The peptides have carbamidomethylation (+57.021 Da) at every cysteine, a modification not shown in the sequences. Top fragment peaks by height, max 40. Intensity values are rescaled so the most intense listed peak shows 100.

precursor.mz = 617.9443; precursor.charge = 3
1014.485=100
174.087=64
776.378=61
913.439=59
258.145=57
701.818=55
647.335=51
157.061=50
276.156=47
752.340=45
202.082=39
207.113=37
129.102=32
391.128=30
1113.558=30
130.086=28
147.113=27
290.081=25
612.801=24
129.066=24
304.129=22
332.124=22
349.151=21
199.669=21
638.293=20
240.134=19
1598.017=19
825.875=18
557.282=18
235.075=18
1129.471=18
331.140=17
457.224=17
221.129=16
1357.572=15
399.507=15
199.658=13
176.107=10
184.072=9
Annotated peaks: {"129.102": "y1-H2O", "130.086": "y1-NH3", "147.113": "y1", "174.087": "a2", "184.072": "b2-H2O", "202.082": "b2", "258.145": "y2-H2O", "276.156": "y2", "290.081": "int CQ(+0.98)", "331.140": "b3-H2O", "332.124": "b3-NH3", "349.151": "b3", "391.128": "int TCQ(+0.98)", "457.224": "y8++", "557.282": "y10++", "612.801": "y11-H2O++", "647.335": "y6", "701.818": "y12++", "752.340": "y13++", "776.378": "y7", "825.875": "y14++", "913.439": "y8", "1014.485": "y9", "1113.558": "y10"}
First choice: NSFTCQ(+0.98)VTHEGNTVEK 0.99
Chemical formula: C76H118N22O30S
Matched intensity: 74%
Backbone bonds with an ion: 10 of 15
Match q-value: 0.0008
Precursor neutral mass: 1850.811 Da
Residues the ladder does not order: N1-S2, C5-Q6, G11-V14

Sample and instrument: Derived from Rattus norvegicus. The sample: method: nanoLC-MS/MS, data-dependent acquisition, label-free. Proteolytic enzyme: trypsin.